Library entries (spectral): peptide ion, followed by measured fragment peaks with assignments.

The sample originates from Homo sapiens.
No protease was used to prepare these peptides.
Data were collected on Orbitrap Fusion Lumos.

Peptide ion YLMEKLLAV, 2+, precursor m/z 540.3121
mz:118.086 int:9 "y(1)" | mz:119.049 int:1 | mz:129.102 int:8 | mz:132.102 int:2 | mz:132.315 int:2 |
mz:136.076 int:57 "imm. Y" | mz:136.508 int:2 | mz:139.490 int:2 | mz:182.080 int:4 | mz:185.128 int:2 "int. LA" |
mz:189.122 int:15 "y(2)" | mz:189.397 int:4 | mz:212.616 int:4 | mz:214.884 int:4 | mz:216.482 int:4 |
mz:217.136 int:4 | mz:239.153 int:5 | mz:249.159 int:100 "a(2)" | mz:258.143 int:5 "int. EK" | mz:260.060 int:4 |
mz:267.595 int:3 | mz:277.153 int:24 "b(2)" | mz:283.349 int:4 | mz:299.063 int:4 | mz:301.058 int:9 |
mz:344.132 int:4 | mz:389.185 int:4 "int. MEK" | mz:419.035 int:5 | mz:429.090 int:5 | mz:449.418 int:4 |
mz:467.238 int:8 | mz:494.403 int:6 | mz:502.267 int:13 "int. LMEK" | mz:507.104 int:6 | mz:510.505 int:5 |
mz:522.869 int:4 | mz:538.612 int:4 | mz:543.386 int:5 "y(5)" | mz:576.995 int:5 | mz:595.518 int:5 |
mz:615.351 int:29 | mz:672.430 int:12 "y(6)" | mz:682.124 int:6 | mz:686.388 int:43 | mz:688.633 int:5 |
mz:690.878 int:5 | mz:708.579 int:5 | mz:713.654 int:6 | mz:713.723 int:6 | mz:716.515 int:5 |
mz:748.186 int:7 | mz:760.413 int:6 "b(6)-H2O" | mz:778.415 int:8 "b(6)" | mz:799.473 int:6 | mz:803.468 int:77 "y(7)" |
mz:820.986 int:5 | mz:891.498 int:9 "b(7)" | mz:916.550 int:10 "y(8)" | mz:927.654 int:6 | mz:962.528 int:7 "b(8)" |
mz:991.495 int:6 | mz:1013.376 int:7 | mz:1013.747 int:7 | mz:1045.800 int:8
Estimated confidence: almost certain

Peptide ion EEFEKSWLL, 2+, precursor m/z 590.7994
mz:120.081 int:30 "imm. F" | mz:129.102 int:29 | mz:130.065 int:24 | mz:132.102 int:59 "y(1)" | mz:136.076 int:12 |
mz:159.091 int:21 "imm. W" | mz:188.070 int:12 | mz:195.076 int:10 | mz:201.087 int:15 | mz:205.097 int:11 |
mz:213.087 int:16 | mz:231.097 int:51 "a(2)" | mz:241.081 int:43 "b(2)-H2O" | mz:245.185 int:29 "y(2)" | mz:259.092 int:37 "b(2)" |
mz:274.118 int:8 "int. SW" | mz:276.170 int:16 | mz:277.118 int:12 "int. EF" | mz:356.108 int:31 | mz:387.203 int:11 "int. SWL" |
mz:388.150 int:15 "b(3)-H2O" | mz:399.150 int:9 | mz:402.213 int:9 "int. KSW" | mz:404.228 int:19 | mz:427.145 int:29 |
mz:460.291 int:12 | mz:498.183 int:17 | mz:515.298 int:18 "int. KSWL" | mz:517.192 int:10 "b(4)-H2O" | mz:531.255 int:7 "int. EKSW" |
mz:531.326 int:7 | mz:551.297 int:28 | mz:644.338 int:10 | mz:645.287 int:12 "b(5)-H2O" | mz:646.392 int:27 "y(5)" |
mz:664.381 int:24 | mz:678.324 int:22 | mz:681.337 int:15 | mz:714.306 int:14 | mz:717.391 int:8 |
mz:732.318 int:21 "b(6)-H2O" | mz:735.419 int:20 | mz:763.413 int:14 | mz:775.435 int:22 "y(6)" | mz:791.407 int:33 |
mz:794.423 int:10 | mz:881.454 int:32 | mz:890.402 int:48 | mz:900.387 int:47 | mz:902.427 int:9 |
mz:908.415 int:8 "a(7)" | mz:918.398 int:100 "b(7)-H2O" | mz:921.485 int:9 | mz:922.501 int:68 "y(7)" | mz:936.409 int:29 "b(7)" |
mz:958.469 int:9 | mz:975.490 int:8 | mz:980.522 int:18 | mz:1003.487 int:14 | mz:1013.474 int:25 |
mz:1021.497 int:9 "a(8)" | mz:1031.482 int:33 "b(8)-H2O" | mz:1049.493 int:19 "b(8)" | mz:1584.875 int:11
Estimated confidence: almost certain